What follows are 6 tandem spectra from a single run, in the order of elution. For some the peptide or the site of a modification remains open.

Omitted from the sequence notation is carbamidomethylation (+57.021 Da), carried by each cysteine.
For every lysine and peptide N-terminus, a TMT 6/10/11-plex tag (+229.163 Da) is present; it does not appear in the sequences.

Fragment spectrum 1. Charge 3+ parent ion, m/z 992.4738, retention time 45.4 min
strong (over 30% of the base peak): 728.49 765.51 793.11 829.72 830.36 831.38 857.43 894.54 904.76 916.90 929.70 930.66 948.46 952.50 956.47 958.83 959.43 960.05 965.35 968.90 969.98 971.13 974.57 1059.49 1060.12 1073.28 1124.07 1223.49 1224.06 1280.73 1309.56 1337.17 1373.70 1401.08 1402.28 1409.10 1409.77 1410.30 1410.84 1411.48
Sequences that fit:
* QSQQEVEEEEREEEEEAQIIQR picked at isotope +1 [probable]
Interpreted peaks: y6 (728.49) | y12++ (765.51) | b5 or y13++ (830.36) | y7 (857.43) | y14++ (894.54) | b13++ (930.66) | y15++ (958.83) | b15++ (1059.49) | y17++ (1073.28) | b16++ (1124.07) | b18++ (1223.49) | y21++ (1309.56) | y11 (1373.70) | b21++ (1401.08)

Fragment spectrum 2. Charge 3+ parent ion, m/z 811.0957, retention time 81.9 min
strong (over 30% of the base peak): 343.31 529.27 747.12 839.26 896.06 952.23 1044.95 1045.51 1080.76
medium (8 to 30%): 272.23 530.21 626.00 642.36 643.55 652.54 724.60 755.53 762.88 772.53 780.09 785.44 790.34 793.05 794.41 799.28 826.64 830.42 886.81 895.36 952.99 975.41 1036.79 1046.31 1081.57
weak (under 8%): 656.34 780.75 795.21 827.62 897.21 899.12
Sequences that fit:
* DTPLYTDNTANGIALLWAPR [probable]
Interpreted peaks: y2 (272.23) | y3 (343.31) | y4 (529.27) | y4 13C (530.21) | b9++ (626.00) | y5 (642.36) | y5 13C (643.55) | b10-H2O++ (652.54) | b4 (656.34) | b12++ (747.12) | y6 (755.53) | b13-H2O++ (794.41) | y7 (826.64) | y7 13C (827.62) | b14++ (839.26) | b15++ (895.36) | b16++ (952.23) | b17++ (1045.51) | b18++ (1080.76)

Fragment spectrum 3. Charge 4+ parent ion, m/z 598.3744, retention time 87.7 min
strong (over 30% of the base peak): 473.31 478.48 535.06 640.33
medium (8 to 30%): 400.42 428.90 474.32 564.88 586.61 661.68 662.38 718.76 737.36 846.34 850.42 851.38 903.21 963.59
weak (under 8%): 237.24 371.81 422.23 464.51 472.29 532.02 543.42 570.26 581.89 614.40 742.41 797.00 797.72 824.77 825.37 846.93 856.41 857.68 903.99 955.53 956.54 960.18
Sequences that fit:
* VTIAQGGVLPNIQ(deam)AVLLPK [possible]
* VTIAQGGVLPN(deam)IQAVLLPK [unlikely]
Interpreted peaks, taking the likeliest candidate: y2++ (237.24) | b7++ (428.90) | y2 (473.31) | y2 13C (474.32) | b8++ (478.48) | b9++ (535.06) | b3 (543.42) | y3 (586.61) | b4 (614.40) | b11++ (640.33) | y10++ (662.38) | y11++ (718.76) | b5 (742.41) | b15++ (846.34) | b7 (856.41) | b16++ (903.21) | b8 (955.53) | b8 13C (956.54)

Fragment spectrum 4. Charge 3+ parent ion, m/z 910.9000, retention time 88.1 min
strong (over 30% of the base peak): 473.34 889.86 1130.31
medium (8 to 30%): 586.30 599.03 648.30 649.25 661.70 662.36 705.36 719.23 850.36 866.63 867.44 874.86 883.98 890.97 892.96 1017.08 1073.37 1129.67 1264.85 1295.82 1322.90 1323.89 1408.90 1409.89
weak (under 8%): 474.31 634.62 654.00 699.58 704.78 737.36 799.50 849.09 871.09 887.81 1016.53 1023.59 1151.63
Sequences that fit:
* LLGGVTIAQGGVLPN(deam)IQAVLLPK [likely]
Interpreted peaks: y2 (473.34) | y2 13C (474.31) | y3 (586.30) | b11++ (599.03) | b12++ (648.30) | y4 (699.58) | b13++ (705.36) | b7-NH3 (866.63) | b16++ (867.44) | b19++ (1017.08) | b20++ (1073.37) | b12 (1295.82) | y10 (1322.90) | y10 13C (1323.89) | b13 (1408.90) | b13 13C (1409.89)

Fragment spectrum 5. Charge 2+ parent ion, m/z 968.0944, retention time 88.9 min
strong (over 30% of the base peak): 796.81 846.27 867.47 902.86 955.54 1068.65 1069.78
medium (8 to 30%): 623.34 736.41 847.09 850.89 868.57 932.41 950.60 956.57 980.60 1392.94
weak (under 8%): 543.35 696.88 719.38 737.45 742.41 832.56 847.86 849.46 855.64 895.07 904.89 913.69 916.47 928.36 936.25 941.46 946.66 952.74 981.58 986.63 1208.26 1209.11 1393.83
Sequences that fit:
* VTIAQGGVLPNIQAVLL [probable]
Interpreted peaks: b5 (742.41) | y8-H2O (849.46) | y8 (867.47) | b8 (955.54) | b8 13C (956.57) | y9 (980.60) | b9 (1068.65) | b9 13C (1069.78) | y14 or b12 (1392.94)

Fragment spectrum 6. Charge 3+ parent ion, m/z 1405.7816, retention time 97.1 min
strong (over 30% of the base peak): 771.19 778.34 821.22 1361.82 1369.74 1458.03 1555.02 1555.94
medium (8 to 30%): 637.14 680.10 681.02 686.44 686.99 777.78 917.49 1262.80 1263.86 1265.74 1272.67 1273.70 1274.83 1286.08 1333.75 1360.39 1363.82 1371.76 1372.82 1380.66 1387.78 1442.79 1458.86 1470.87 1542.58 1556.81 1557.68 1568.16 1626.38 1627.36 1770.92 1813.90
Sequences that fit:
* GSSGASVAAAAAAAVAVVESMVTATEVAPPPPPVEVPIRK picked at isotope +2 [probable]
Interpreted peaks: b14++ (637.14) | b15++ (686.44) | y12++ (778.34) | b18++ (821.22) | b9 (917.49) | y9 (1263.86) | b14 (1272.67) | b14 13C (1273.70) | b29-H2O++ (1369.74) | b15 (1371.76) | b16 (1442.79) | y11 (1458.03) | y11 13C (1458.86) | y28++ (1542.58) | y12 (1555.02) | y12 13C (1555.94)

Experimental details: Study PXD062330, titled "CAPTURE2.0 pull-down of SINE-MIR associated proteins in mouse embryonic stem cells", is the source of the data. Biological source: Mus musculus. Cleavage enzyme: trypsin. Which instrument and fragmentation? Orbitrap Eclipse and CID. MS2 resolution: low (0.5 m/z tolerance).